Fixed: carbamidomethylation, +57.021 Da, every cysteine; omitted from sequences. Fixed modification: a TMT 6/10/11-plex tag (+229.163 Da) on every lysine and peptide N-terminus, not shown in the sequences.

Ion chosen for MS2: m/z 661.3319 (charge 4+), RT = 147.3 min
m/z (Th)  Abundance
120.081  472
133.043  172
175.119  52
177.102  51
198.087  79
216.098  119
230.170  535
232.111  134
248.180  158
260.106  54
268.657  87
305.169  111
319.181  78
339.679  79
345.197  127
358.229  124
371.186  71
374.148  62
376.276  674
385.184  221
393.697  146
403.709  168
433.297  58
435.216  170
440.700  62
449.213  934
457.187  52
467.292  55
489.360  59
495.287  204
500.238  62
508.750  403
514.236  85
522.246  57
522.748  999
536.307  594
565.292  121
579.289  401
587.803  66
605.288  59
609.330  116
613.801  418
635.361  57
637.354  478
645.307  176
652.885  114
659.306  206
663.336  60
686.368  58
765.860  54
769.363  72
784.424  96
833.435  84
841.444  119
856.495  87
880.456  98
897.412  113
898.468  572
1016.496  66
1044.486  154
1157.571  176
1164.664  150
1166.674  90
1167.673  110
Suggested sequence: QHNCQFLCVNTIGGFTCK [85%]; QHNCQFLCVNTLGGFTCK [15%]
The I/L forms fit the peaks equally well.
Modifications: only the fixed ones
Formula: C108[13C]8H182N30[15N]2O32S3
Calculated mass: 2641.2969 Da
Intensity explained: 72%
Backbone bonds with an ion: 15 of 17
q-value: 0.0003
Observed mass: 2641.298 Da
Order taken from the database: V9-N10, T11-I12
Labelled peaks under the best match:
522.748  b6 2+
449.213  b5 2+
376.276  y1
536.307  y2
898.468  y6
230.170  cleaved tag
637.354  y3
120.081  Imm-F
579.289  b7 2+
385.184  b4 2+
659.306  b8 2+
495.287  b2
1157.571  b7
133.043  Imm-C(cam)
1044.486  b6
232.111  internal-CV-CO
358.229  b1
841.444  y5
216.098  internal-NT
609.330  b3
897.412  b5
305.169  b3 2+
880.456  y6-H2O
784.424  y4
268.657  y2 2+
514.236  b6-NH3 2+
198.087  internal-NT-H2O
319.181  y3 2+
769.363  b4
1016.496  a6
440.700  b5-NH3 2+
374.148  internal-CVN
467.292  a2
260.106  internal-CV
765.860  b10 2+

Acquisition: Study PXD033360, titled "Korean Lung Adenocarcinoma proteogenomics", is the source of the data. Species of origin: Homo sapiens. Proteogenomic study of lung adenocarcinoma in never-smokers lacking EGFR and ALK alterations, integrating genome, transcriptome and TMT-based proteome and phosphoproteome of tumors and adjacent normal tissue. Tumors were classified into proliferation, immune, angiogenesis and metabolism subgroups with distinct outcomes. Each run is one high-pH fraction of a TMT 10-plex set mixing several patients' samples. The sample: material: lung tissue; clinical group: never-smoker lung adenocarcinoma without EGFR or ALK alteration; extract: tryptic peptides, high-pH reversed-phase fraction, global proteome; fraction: 12. The proteins were cleaved with trypsin. The instrument was Q Exactive, and the fragmentation method was HCD.